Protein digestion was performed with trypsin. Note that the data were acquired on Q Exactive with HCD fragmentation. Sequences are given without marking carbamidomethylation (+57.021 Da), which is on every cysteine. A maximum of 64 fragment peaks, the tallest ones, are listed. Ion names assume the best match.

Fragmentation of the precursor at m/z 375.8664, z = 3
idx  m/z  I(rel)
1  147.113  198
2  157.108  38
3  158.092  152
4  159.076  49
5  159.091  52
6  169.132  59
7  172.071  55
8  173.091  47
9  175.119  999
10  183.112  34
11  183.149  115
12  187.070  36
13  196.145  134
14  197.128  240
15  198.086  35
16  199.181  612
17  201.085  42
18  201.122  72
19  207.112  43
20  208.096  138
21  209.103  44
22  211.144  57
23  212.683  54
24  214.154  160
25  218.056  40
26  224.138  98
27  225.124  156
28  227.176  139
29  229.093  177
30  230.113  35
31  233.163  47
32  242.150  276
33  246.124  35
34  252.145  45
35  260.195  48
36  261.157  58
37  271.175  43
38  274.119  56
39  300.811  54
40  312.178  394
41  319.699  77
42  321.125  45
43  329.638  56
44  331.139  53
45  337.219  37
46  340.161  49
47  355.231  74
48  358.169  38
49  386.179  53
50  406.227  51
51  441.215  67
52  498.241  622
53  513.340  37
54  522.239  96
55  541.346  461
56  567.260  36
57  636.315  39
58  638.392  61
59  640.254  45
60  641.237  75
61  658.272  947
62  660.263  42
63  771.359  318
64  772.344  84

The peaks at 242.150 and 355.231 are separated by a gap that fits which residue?
The interval measures 113.081 and matches leucine or isoleucine (L/I), residue mass 113.084.

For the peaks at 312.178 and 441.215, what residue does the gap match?
The peaks are 129.037 apart, matching glutamate (E) with residue mass 129.043.

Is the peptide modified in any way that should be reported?
The answer is no.

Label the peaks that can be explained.
175.119  y(1)+ +R
312.178  y(2)+ +H
441.215  y(3)+ +E
498.241  y(4)+ +G
658.272  y(5)+ +C
329.638  y(5)++
771.359  y(6)+ +L
386.179  y(6)++
242.150  b(2)+ +LQ
355.231  b(3)+ +L
157.108  y(1)-H2O+
158.092  y(1)-NH3+
640.254  y(5)-H2O+
641.237  y(5)-NH3+
321.125  y(5)-NH3++
224.138  b(2)-H2O+
225.124  b(2)-NH3+
337.219  b(3)-H2O+
214.154  a(2)+
159.076  internal-GE-CO
187.070  internal-GE
199.181  internal-LL-CO
227.176  internal-LL
274.119  internal-LC

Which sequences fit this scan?
LQLLCGEHR (very strong)